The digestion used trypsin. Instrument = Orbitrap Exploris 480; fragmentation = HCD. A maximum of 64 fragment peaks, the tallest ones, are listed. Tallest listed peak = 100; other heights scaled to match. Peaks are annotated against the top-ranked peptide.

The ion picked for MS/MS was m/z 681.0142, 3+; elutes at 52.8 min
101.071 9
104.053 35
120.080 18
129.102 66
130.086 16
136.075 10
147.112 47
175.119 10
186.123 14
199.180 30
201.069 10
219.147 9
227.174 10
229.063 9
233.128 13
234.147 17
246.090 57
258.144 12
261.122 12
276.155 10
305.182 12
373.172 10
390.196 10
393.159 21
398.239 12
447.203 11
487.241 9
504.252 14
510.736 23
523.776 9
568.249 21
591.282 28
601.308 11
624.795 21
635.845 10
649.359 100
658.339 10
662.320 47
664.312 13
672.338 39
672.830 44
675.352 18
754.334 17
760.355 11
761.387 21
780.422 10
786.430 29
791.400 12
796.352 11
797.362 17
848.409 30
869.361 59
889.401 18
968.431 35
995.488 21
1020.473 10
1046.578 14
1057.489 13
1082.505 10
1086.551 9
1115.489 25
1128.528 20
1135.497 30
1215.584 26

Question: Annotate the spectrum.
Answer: 104.05 -> imm. M, 120.08 -> imm. F, 136.08 -> imm. Y, 175.12 -> y1, 258.14 -> internal SVA, 504.25 -> y6, 523.78 -> b9++, 591.28 -> y7, 601.31 -> b5, 658.34 -> b6, 662.32 -> y8, 761.39 -> y9, 786.43 -> b7, 995.49 -> y11

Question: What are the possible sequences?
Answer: ERMLAGKPYFSVASGGGTGR
P(correct): 99%
Other candidates: none

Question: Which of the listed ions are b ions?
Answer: b5, b6, b7 and b9.

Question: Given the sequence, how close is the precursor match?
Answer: Error in ppm: -0.2 (calculated m/z 681.0143).